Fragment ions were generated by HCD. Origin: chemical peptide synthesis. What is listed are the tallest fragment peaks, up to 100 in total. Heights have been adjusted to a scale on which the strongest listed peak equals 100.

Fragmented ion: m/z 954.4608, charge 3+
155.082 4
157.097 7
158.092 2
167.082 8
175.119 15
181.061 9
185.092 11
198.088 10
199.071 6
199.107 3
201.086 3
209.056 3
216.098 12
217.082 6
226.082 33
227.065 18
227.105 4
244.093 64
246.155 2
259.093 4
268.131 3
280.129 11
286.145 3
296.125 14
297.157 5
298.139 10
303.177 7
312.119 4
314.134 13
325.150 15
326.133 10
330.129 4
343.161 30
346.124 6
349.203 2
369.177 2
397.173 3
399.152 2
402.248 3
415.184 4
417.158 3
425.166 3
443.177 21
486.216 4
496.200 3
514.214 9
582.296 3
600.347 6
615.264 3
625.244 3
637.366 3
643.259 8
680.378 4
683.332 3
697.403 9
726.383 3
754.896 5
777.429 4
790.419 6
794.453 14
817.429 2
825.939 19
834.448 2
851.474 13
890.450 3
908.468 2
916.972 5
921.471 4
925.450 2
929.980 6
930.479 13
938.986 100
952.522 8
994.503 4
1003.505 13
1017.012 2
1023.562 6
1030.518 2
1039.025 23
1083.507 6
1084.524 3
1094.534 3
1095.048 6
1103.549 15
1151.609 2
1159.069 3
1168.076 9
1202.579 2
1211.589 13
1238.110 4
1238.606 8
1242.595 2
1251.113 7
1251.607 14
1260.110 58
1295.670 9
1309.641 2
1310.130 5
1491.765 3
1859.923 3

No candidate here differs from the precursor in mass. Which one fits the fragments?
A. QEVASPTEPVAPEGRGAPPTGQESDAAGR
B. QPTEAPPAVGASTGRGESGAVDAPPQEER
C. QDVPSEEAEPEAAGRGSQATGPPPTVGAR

QDVPSEEAEPEAAGRGSQATGPPPTVGAR, candidate C. Tally of matched b and y ions: 2 for A, 2 for B and 28 for C.

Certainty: 99%
Ions assigned:
155.082	internal-GP
157.097	internal-VG
158.092	y1-NH3
167.082	internal-PS-H2O
175.119	y1
185.092	internal-PS
199.071	internal-SE-H2O
199.107	internal-PT
201.086	internal-EA
216.098	a2
217.082	internal-SE
226.082	b2-H2O
227.065	b2-NH3
227.105	internal-EP
244.093	b2
246.155	y2
259.093	internal-EE
280.129	internal-AEP-H2O
296.125	internal-PSE-H2O
298.139	internal-AEP
303.177	y3
312.119	internal-EEA-H2O
314.134	internal-PSE
325.150	b3-H2O
326.133	b3-NH3
330.129	internal-EEA
343.161	b3
346.124	internal-SEE
349.203	y7++
369.177	internal-PEAA
402.248	y4
417.158	internal-SEEA
443.177	internal-PSEE
514.214	internal-PSEEA
582.296	internal-PEAAGR
600.347	y6
643.259	internal-PSEEAE
680.378	y7-NH3
697.403	y7
726.383	y15++
754.896	y16++
777.429	y8-NH3
790.419	y17++
794.453	y8
817.429	y18-NH3++
825.939	y18++
834.448	y9-NH3
851.474	y9
890.450	y19++
929.980	y20-H2O++
930.479	y20-NH3++
938.986	y20++
952.522	y10
994.503	y21-H2O++
1003.505	y21++
1023.562	y11
1030.518	y22-NH3++
1039.025	y22++
1094.534	y23-H2O++
1103.549	y23++
1151.609	y12
1159.069	y24-H2O++
1168.076	y24++
1202.579	y25-H2O++
1211.589	y25++
1251.113	y26-H2O++
1251.607	y26-NH3++
1260.110	y26++
1295.670	y14
1309.641	y27++
1491.765	y16-NH3
1859.923	y20-NH3